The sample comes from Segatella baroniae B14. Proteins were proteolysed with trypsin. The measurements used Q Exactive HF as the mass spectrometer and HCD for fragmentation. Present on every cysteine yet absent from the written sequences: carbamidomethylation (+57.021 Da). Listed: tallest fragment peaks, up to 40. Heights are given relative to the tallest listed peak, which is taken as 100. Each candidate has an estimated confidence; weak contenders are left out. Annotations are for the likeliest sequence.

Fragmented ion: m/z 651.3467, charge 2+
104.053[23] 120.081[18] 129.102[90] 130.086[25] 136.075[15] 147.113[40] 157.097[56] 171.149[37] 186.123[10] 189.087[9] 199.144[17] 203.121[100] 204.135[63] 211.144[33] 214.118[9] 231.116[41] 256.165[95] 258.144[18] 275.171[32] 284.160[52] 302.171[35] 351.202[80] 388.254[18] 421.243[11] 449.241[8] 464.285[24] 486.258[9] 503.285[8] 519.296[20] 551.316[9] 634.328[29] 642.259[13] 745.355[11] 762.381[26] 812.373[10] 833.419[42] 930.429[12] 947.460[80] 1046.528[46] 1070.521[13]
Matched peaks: 104.05 [M immonium], 129.10 [a(2)], 130.09 [y(1)-NH3], 147.11 [y(1)], 157.10 [b(2)], 171.15 [internal-VV-CO], 186.12 [y(2)-H2O], 199.14 [internal-VV], 204.14 [y(2)], 214.12 [internal-VN], 256.17 [b(3)], 258.14 [y(3)-NH3], 275.17 [y(3)], 388.25 [y(4)], 519.30 [y(5)], 634.33 [y(6)], 745.36 [y(7)-NH3], 762.38 [y(7)], 833.42 [y(8)], 930.43 [y(9)-NH3], 947.46 [y(9)], 1046.53 [y(10)]
Ranking:
1. GVVVNAQDMLAGK: confident, 99%
Share of listed intensity explained: 62%
Bonds covered: 11 of 12
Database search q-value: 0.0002
Protein match: Outer membrane protein (PBR_0332, D8DXY3)
Position in protein: 135-147